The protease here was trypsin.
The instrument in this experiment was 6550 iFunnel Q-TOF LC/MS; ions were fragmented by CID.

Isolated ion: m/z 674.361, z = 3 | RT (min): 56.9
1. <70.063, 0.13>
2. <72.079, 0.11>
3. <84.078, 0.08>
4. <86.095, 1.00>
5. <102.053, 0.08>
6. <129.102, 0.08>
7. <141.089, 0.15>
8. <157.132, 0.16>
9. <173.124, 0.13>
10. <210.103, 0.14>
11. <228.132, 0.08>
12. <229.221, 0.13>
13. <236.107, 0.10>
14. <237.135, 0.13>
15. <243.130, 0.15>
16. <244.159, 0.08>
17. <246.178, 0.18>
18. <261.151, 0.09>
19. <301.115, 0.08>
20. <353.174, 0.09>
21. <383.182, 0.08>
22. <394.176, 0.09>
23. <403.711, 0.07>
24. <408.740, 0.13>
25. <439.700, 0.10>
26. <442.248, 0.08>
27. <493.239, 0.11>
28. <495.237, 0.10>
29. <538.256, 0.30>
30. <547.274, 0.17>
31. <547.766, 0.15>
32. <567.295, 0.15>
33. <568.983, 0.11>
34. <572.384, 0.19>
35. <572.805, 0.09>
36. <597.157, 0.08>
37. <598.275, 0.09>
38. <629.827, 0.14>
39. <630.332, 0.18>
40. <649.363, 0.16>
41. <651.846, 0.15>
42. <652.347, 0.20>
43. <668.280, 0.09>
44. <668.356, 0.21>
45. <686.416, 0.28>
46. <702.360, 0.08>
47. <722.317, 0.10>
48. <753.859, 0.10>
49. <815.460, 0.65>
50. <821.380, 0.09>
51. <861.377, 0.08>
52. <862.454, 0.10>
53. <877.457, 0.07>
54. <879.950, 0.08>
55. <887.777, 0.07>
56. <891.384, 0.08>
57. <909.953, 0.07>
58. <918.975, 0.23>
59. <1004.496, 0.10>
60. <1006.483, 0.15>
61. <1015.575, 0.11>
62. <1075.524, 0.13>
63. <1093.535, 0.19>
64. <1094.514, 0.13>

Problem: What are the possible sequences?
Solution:
1. AINAAHVEAESIENGIGVVK, high

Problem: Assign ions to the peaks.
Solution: 72.079 = immonium V, 86.095 = immonium L/I, 129.102 = y1-H2O, 157.132 = a2, 228.132 = int(IN), 237.135 = int(HV), 246.178 = y2, 301.115 = int(ENG), 403.711 = b8++, 495.237 = b10-NH3++, 538.256 = b11-H2O++, 547.274 = b11++, 572.384 = y6, 572.805 = y11++, 668.356 = prec-H2O+++, 686.416 = y7, 753.859 = b15++, 815.460 = y8, 877.457 = b9, 879.950 = b18-NH3++, 909.953 = y18-H2O++, 918.975 = y18++, 1006.483 = b10, 1015.575 = y10, 1075.524 = b11-H2O, 1093.535 = b11

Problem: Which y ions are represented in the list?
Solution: y2, y6, y7, y8, y10, y11 and y18.